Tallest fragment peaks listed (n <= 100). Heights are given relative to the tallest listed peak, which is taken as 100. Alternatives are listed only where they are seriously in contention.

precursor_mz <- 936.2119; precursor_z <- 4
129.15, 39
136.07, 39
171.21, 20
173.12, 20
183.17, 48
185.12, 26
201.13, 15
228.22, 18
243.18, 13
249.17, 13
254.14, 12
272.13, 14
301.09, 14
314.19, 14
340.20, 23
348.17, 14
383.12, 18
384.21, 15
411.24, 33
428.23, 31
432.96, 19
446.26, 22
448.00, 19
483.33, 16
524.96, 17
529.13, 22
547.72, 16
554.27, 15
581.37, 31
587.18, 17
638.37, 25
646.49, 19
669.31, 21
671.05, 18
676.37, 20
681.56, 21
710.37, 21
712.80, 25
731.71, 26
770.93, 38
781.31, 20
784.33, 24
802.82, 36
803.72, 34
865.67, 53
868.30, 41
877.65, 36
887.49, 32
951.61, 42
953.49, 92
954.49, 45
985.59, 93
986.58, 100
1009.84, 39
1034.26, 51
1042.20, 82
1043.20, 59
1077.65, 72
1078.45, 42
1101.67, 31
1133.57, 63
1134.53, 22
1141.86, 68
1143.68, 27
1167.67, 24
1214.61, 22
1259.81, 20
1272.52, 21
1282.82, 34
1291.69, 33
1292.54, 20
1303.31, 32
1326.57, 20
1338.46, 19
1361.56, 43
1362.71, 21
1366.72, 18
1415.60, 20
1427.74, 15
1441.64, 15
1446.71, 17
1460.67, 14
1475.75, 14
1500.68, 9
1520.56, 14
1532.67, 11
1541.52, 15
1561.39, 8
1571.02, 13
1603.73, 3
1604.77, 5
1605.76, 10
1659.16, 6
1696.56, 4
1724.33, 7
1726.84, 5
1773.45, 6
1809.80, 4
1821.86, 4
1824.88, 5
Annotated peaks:
383.12	y3 +HVK
314.19	y5++ +PM[Oxidation]
1604.77	y13
802.82	y13++
985.59	y16++ +SMF
1042.20	y17++ +I
1077.65	y18++ +A
1141.86	y19++ +Q
446.26	b5
951.61	b9
1361.56	b13
681.56	b13++
1460.67	b14 +V
129.15	y1-H2O
428.23	b5-H2O
529.13	b6-H2O
676.37	b7-H2O
1143.68	b11-H2O
1272.52	b12-H2O
228.22	y2-H2O or b3-H2O
1362.71	b13 M+1
Proposed peptides: {"GMGTVTFEQPIEAVQAISMFNGQFLFDRPM[Oxidation]HVK": "55%", "GMGTVTFEQPIEAVQAISM[Oxidation]FNGQFLFDRPMHVK": "30%"}
Localization is not certain.

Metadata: The biological source of the sample is Xenopus laevis. Digestion: trypsin. Instrument = Orbitrap Fusion; fragmentation = HCD. Fragment m/z values are accurate only to about 0.5.